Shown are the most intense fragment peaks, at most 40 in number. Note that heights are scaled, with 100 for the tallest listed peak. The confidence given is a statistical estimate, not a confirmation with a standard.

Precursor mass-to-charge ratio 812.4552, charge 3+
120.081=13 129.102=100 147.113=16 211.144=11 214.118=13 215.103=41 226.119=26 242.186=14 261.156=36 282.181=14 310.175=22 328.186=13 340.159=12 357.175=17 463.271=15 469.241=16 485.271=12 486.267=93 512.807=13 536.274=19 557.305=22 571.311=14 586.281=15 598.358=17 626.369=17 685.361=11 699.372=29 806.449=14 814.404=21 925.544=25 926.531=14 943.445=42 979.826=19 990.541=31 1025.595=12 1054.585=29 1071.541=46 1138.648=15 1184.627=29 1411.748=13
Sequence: [Acetyl]-ATLKDQLIVNLLKEEQAPQNK
Estimated probability: 0.99
Chemical formula: C107H183N29O35
Mass error: +0.3 ppm
Cleavages seen: 17 of 20
From protein: L-lactate dehydrogenase A chain (Ldha, P06151)
Location: 2-22
Organism: Mus musculus
Ions assigned: 147.113: y1, 261.156: y2, 486.267: y4, 557.305: y5, 685.361: y6, 814.404: y7, 943.445: y8, 1071.541: y9, 536.274: y9++, 1184.627: y10, 1411.748: y12, 990.541: y17++, 1054.585: y18++, 215.103: b2, 328.186: b3, 571.311: b5, 699.372: b6, 925.544: b8, 463.271: b8++, 512.807: b9++, 1138.648: b10, 626.369: b11++, 129.102: y1-H2O, 469.241: y4-NH3, 310.175: b3-H2O, 806.449: prec-H2O+++, 214.118: internal VN, 226.119: internal PQ, 242.186: internal LK, 340.159: internal PQN, 357.175: internal DQL, 485.271: internal LKDQ

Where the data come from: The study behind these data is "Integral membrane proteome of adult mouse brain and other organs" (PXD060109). The sample was prepared from Mus musculus. Recorded for this sample: genotype: wild type; material: skeletal muscle; extract: integral membrane fraction (carbonate-extracted); time: adult. Digestion enzyme: trypsin.